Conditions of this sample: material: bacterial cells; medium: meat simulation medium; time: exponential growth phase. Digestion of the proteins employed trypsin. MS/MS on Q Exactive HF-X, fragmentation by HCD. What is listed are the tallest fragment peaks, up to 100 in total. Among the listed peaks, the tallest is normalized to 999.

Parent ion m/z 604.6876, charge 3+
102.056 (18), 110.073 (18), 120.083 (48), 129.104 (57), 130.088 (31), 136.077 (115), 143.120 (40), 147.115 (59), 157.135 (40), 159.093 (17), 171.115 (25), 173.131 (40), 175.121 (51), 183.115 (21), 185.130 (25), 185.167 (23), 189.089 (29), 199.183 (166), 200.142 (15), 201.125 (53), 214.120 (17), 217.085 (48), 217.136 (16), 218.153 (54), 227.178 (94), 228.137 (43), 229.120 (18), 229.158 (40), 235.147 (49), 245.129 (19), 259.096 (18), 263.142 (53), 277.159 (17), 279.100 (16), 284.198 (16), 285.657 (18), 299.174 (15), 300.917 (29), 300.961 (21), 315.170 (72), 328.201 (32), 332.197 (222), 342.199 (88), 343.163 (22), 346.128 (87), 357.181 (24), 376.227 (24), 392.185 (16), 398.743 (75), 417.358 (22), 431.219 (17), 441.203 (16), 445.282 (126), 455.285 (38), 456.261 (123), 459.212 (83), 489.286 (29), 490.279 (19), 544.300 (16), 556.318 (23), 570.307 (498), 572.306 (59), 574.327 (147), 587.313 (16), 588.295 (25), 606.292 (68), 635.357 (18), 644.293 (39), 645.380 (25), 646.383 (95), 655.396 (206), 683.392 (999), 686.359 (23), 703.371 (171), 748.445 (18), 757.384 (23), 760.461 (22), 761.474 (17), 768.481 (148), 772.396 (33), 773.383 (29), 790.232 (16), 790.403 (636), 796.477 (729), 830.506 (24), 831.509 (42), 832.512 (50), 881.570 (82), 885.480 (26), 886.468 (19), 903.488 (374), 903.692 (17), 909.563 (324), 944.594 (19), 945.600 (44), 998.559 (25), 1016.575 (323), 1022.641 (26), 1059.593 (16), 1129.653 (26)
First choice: RALDNLIILSEEINAK (99%)
Modifications: none
Calculated mass: 1811.0153 Da
Bonds covered: 12 of 15
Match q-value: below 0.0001
Precursor neutral mass: 1811.041 Da
Stretches of unproven order: R1-D4
Peak labels: 102.056 immonium E, 129.104 y1-H2O, 130.088 y1-NH3, 147.115 y1, 157.135 internal-AL-CO, 185.130 internal-AL, 189.089 internal-SE-CO, 199.183 internal-LI-CO, 200.142 y2-H2O, 201.125 y2-NH3, 217.085 internal-SE, 218.153 y2, 227.178 internal-LI, 228.137 internal-NL, 229.120 internal-LD, 259.096 internal-EE, 285.657 b5^2+, 299.174 internal-INA, 315.170 y3-NH3, 332.197 y3, 342.199 b6^2+, 343.163 internal-LDN, 346.128 internal-SEE, 357.181 internal-EIN, 398.743 b7^2+, 445.282 y4, 455.285 b8^2+, 456.261 b4, 459.212 internal-LSEE, 556.318 y5-H2O, 570.307 b5, 574.327 y5, 655.396 a6, 683.392 b6, 703.371 y6, 768.481 a7, 772.396 y7-H2O, 773.383 y7-NH3, 790.403 y7, 796.477 b7, 881.570 a8, 885.480 y8-H2O, 886.468 y8-NH3, 903.488 y8, 909.563 b8, 998.559 y9-H2O, 1016.575 y9, 1022.641 b9, 1129.653 y10